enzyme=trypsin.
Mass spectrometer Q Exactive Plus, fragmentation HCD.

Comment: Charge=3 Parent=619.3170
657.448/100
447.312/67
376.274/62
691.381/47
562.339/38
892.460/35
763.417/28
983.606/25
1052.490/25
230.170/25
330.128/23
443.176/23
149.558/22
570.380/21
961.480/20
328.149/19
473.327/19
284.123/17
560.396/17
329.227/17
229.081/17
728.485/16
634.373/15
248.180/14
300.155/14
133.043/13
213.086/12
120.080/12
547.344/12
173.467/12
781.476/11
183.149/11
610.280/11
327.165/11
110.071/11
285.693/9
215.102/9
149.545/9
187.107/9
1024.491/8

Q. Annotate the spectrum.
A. 187.107 is int DV-CO; 213.086 is int PD; 215.102 is int DV; 229.081 is b2; 230.170 is intact tag; 284.123 is int PDA; 300.155 is a3; 327.165 is int APSA; 328.149 is b3; 329.227 is y4++; 330.128 is int DVD; 376.274 is y1; 443.176 is b4; 447.312 is y2; 560.396 is y3; 657.448 is y4; 728.485 is y5; 983.606 is y8

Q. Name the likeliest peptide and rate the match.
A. (+42.01)-ADVDM(+15.99)PDAPSAAPLAK(+229.16)
How sure: 90%

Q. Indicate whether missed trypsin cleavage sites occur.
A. There are none.

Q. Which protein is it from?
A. Zinc finger RING-H2-type domain-containing protein (CTHT_0023610, G0S503, Chaetomium thermophilum), residues 2 to 17.

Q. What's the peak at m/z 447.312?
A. The peak at m/z 447.312 is assigned to y2, which represents the last 2 residues (AK), charge 1+.

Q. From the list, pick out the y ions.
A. y1, y2, y3, y4, y5 and y8.